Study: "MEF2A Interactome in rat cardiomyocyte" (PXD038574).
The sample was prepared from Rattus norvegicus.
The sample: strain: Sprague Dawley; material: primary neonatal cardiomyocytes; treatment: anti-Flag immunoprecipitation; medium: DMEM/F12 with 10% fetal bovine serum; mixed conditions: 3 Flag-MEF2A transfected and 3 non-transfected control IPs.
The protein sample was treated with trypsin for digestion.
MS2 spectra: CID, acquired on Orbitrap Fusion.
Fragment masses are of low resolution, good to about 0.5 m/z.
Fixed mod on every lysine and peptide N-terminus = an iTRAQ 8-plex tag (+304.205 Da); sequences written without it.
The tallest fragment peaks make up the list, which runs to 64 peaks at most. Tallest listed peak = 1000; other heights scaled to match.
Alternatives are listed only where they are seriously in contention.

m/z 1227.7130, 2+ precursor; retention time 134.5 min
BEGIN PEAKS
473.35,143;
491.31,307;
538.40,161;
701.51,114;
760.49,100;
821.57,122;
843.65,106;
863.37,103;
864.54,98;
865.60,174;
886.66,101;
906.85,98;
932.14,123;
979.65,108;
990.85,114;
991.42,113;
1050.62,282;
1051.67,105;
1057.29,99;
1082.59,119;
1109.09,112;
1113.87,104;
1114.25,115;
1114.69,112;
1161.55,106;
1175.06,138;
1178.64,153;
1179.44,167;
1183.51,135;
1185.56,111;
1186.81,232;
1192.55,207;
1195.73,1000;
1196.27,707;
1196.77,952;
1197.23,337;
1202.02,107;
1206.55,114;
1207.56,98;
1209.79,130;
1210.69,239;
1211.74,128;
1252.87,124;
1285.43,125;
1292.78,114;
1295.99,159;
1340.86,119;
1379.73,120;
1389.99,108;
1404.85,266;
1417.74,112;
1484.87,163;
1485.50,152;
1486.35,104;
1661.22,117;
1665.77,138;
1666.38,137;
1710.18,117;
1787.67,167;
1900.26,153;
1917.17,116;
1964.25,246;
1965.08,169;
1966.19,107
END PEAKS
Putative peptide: SVPLAATSM[Oxidation]LITQGLISK (90%)
Calculated monoisotopic mass: 2453.4389 Da; Precursor error: -11.2 ppm; Matched intensity: 20%; Backbone bonds with an ion: 7 of 17; Protein: OCIA domain-containing protein 1 (Ociad1, Q5XIG4); Protein positions: 47-64; Organism: Rattus norvegicus; Neutral mass: 2453.411 Da; Order not shown by the fragments: S1-V2, P3-L4, T7-M9, T12-Q13, G14-I16, S17-K18
Peaks accounted for:
b2-H2O	473.35
b2	491.31
y2	538.40
b4	701.51
y5	821.57
b6	843.65
y7	1050.62
y7 13C	1051.67
b9	1178.64
b11	1404.85
b16	1917.17
y16	1964.25
y16 13C	1965.08